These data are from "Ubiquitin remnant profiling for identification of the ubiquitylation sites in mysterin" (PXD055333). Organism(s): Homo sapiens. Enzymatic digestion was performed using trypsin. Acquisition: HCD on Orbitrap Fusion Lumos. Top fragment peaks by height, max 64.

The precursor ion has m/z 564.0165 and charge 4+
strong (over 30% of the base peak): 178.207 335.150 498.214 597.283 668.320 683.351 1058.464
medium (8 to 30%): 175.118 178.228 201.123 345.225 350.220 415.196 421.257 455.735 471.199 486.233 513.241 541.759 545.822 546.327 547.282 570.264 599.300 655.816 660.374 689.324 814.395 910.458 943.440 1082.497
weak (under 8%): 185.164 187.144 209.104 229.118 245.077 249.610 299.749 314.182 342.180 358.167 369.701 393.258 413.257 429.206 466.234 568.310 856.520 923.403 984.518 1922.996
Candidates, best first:
1. IVHAFDMEDLGDK(+114.04)AVYC(+57.02)R - 0.99
PTMs: a diglycine remnant of ubiquitin on K13 and carbamidomethylation on C17
Molecular formula: C97H149N27O31S2
Precursor error: +0.7 ppm
Explained intensity: 72%
Source protein: CDGSH iron-sulfur domain-containing protein 1 (CISD1, Q9NZ45)
Protein positions: 56-73
Residues the ladder does not order: I1-H3, F5-D6
Annotation: [(175.118, "y1"), (185.164, "a2"), (201.123, "int(DL-CO)"), (209.104, "int(HA)"), (229.118, "int(DL)"), (245.077, "int(ED)"), (249.610, "y3++"), (314.182, "int(K(+114.04)A)"), (335.150, "y2"), (342.180, "b6++"), (350.220, "b3"), (415.196, "int(GDK(+114.04))"), (421.257, "b4"), (455.735, "y6++"), (471.199, "int(HAFD)"), (486.233, "int(GDK(+114.04)A)"), (498.214, "y3"), (513.241, "y7++"), (541.759, "y8++"), (597.283, "y4"), (655.816, "y10++"), (668.320, "y5"), (683.351, "b6"), (814.395, "b7"), (910.458, "y6"), (943.440, "b8"), (1058.464, "b9"), (1082.497, "y8")]